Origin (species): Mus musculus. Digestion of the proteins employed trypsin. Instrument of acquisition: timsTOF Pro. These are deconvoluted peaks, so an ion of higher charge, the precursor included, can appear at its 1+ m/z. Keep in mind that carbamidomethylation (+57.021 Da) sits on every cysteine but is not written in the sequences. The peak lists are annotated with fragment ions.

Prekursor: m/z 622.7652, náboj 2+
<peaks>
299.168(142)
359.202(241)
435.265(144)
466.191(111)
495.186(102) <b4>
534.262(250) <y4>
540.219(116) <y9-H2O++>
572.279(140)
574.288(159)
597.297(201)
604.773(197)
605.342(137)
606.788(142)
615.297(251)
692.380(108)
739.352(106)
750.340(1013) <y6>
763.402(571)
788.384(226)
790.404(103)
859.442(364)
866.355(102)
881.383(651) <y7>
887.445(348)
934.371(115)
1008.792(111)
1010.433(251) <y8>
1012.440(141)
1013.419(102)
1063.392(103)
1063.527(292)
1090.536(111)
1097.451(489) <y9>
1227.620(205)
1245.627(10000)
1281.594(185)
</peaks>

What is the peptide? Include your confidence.
- FSEMESQMQK (very high)

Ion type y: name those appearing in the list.
y4, y6, y7, y8 and y9.

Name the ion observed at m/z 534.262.
m/z 534.262 = y4; the last 4 residues (QMQK), charge 1+.

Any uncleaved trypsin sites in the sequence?
None were missed.

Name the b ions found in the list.
b4.